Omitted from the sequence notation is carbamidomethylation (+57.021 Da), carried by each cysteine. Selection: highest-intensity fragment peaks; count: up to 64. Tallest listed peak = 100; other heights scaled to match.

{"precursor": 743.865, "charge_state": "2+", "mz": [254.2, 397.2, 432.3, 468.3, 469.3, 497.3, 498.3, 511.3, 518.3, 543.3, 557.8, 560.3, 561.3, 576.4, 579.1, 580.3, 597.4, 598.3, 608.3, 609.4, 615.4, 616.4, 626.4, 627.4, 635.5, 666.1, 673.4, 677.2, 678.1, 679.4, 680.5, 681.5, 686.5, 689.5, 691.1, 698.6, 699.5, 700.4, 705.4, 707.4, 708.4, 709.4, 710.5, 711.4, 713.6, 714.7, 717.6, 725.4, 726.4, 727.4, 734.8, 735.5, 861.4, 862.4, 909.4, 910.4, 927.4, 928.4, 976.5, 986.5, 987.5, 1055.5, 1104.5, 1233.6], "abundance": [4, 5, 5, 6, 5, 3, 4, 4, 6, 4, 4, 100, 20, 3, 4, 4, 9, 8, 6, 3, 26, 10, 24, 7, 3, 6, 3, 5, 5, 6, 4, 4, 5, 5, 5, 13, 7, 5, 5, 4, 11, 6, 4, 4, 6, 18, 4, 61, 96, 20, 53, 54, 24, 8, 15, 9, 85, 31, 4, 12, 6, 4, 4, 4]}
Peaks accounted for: 432.3 -> y3 | 560.3 -> y4 | 861.4 -> y6 | 976.5 -> y7 | 1104.5 -> y8 | 1233.6 -> y9 | 254.2 -> b2 | 511.3 -> b4 | 626.4 -> b5 | 927.4 -> b7 | 1055.5 -> b8 | 543.3 -> y4-17 | 909.4 -> b7-18 | 734.8 -> precursor-18^2 | 561.3 -> y4 isotope | 627.4 -> b5 isotope | 862.4 -> y6 isotope | 928.4 -> b7 isotope
Possible peptides: {"RPEKDWDKPCR": 0.99}
Modifications: only the fixed ones | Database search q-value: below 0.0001 | Observed mass: 1485.715 Da | Order taken from the database: R1-P2, W6-D7, P9-R11

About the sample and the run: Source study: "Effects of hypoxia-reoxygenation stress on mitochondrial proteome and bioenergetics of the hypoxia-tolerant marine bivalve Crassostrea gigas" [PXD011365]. The biological source of the sample is Magallana gigas. Experimental condition: material: gill mitochondria; extract: phosphoprotein-enriched mitochondrial proteins. Enzyme used for proteolysis: trypsin. Low-resolution MS/MS; allow 0.5 m/z on fragment masses.